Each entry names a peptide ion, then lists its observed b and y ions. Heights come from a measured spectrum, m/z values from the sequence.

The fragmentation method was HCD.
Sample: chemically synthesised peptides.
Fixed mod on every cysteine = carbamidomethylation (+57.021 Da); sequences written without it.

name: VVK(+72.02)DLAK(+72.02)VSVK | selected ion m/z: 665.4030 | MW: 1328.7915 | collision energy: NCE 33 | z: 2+
147.113|430 [y1]
199.144|261 [b2]
246.181|69 [y2]
333.213|324 [y3]
399.260|166 [b3]
432.282|220 [y4]
566.335|150 [y9^2]
615.869|38 [y10^2]
632.398|277 [y5]
703.435|479 [y6]
816.519|468 [y7]
898.524|52 [b7]
931.546|955 [y8]
1131.662|1000 [y9]
1230.730|55 [y10]
$$$$

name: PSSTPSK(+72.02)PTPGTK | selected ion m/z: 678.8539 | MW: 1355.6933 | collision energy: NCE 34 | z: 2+
147.113|68 [y1]
185.092|19 [b2]
272.124|16 [b3]
305.182|129 [y3]
400.729|74 [y7^2]
492.772|19 [y9^2]
800.451|1000 [y7]
887.483|22 [y8]
984.536|19 [y9]
$$$$

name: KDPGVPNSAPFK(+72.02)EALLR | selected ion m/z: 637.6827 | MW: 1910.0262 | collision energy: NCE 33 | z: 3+
175.119|184 [y1]
244.129|96 [b2]
288.203|62 [y2]
297.666|22 [b6^2]
341.182|41 [b3]
398.203|68 [b4]
401.287|47 [y3]
433.722|21 [b9^2]
472.324|120 [y4]
474.779|23 [y7^2]
497.272|524 [b5]
523.306|364 [y8^2]
558.824|19 [y9^2]
594.325|13 [b6]
601.367|219 [y5]
707.888|20 [y12^2]
708.367|81 [b7]
795.400|108 [b8]
801.483|240 [y6]
866.437|127 [b9]
948.551|215 [y7]
1045.604|1000 [y8]
1110.558|23 [b11]
1116.641|38 [y9]
1203.673|41 [y10]
1317.716|13 [y11]
$$$$

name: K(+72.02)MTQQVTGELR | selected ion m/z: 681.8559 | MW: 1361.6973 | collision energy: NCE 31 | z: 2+
175.119|932 [y1]
288.203|392 [y2]
332.164|300 [b2]
401.725|52 [y7^2]
417.246|10 [y3]
433.212|301 [b3]
516.278|70 [y9^2]
538.258|15 [b9^2]
575.315|540 [y5]
674.383|335 [y6]
689.329|352 [b5]
788.397|63 [b6]
802.442|376 [y7]
930.500|234 [y8]
1031.548|1000 [y9]
1162.589|297 [y10]
$$$$

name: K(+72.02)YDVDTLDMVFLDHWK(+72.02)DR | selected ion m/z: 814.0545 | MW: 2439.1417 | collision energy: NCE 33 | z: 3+
175.119|481 [y1]
364.187|183 [b2]
407.204|57 [y5^2]
479.214|303 [b3]
490.262|148 [y3]
676.341|171 [y4]
693.309|87 [b5]
767.361|102 [y11^2]
794.357|82 [b6]
813.400|504 [y5]
814.382|1000 [b13^2]
874.427|76 [y13^2]
928.427|248 [y6]
1038.988|71 [y16^2]
1041.511|184 [y7]
1188.580|478 [y8]
1287.648|161 [y9]
1533.715|121 [y11]
1627.756|98 [b13]
$$$$

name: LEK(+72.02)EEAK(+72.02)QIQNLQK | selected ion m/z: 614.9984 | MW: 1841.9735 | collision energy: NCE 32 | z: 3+
147.113|593 [y1]
222.129|18 [b3^2]
243.134|295 [b2]
275.171|234 [y2]
315.682|28 [y5^2]
351.171|10 [b5^2]
372.224|57 [y6^2]
388.255|136 [y3]
443.250|575 [b3]
486.748|59 [b7^2]
502.298|537 [y4]
536.311|18 [y8^2]
550.777|7 [b8^2]
572.293|403 [b4]
607.319|94 [b9^2]
630.357|883 [y5]
701.335|310 [b5]
728.370|99 [b11^2]
743.441|1000 [y6]
772.372|800 [b6]
784.912|15 [b12^2]
871.500|828 [y7]
972.488|143 [b7]
1071.616|57 [y8]
1100.547|129 [b8]
1142.653|38 [y9]
1213.631|93 [b9]
$$$$

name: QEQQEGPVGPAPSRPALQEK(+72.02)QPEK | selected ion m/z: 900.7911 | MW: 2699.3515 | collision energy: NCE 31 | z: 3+
147.113|135 [y1]
258.108|240 [b2]
276.155|34 [y2]
351.195|33 [y5^2]
373.208|1000 [y3]
386.167|196 [b3]
501.267|129 [y4]
536.288|15 [y8^2]
620.333|568 [y10^2]
643.268|30 [b5]
698.383|33 [y11^2]
700.290|104 [b6]
701.383|91 [y5]
790.426|431 [y13^2]
797.342|16 [b7]
830.425|41 [y6]
874.471|241 [y15^2]
896.411|16 [b8]
902.981|779 [y16^2]
958.484|76 [y7]
1001.042|333 [y18^2]
1029.553|223 [y19^2]
1094.074|275 [y20^2]
1142.605|60 [y9]
1158.103|61 [y21^2]
1213.109|42 [b22^2]
1222.132|45 [y22^2]
1239.658|68 [y10]
1305.607|31 [b13]
$$$$

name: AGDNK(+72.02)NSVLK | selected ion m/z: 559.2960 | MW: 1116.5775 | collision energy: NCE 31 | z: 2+
129.066|219 [b2]
147.113|1000 [y1]
244.093|125 [b3]
260.197|478 [y2]
358.136|108 [b4]
359.265|50 [y3]
380.732|16 [y6^2]
437.753|67 [y7^2]
446.297|243 [y4]
486.243|40 [b9^2]
495.267|51 [y8^2]
523.777|15 [y9^2]
558.252|73 [b5]
672.295|18 [b6]
759.327|23 [b7]
760.456|263 [y6]
858.395|22 [b8]
874.499|152 [y7]
989.526|116 [y8]
1046.548|33 [y9]
$$$$

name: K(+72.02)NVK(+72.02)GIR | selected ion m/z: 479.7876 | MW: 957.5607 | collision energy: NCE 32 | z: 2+
175.119|433 [y1]
288.203|98 [y2]
315.166|655 [b2]
322.708|16 [y5^2]
336.190|6 [b5^2]
345.224|746 [y3]
414.235|375 [b3]
545.341|741 [y4]
614.351|40 [b4]
644.409|1000 [y5]
671.372|30 [b5]
758.452|783 [y6]
784.456|29 [b6]
$$$$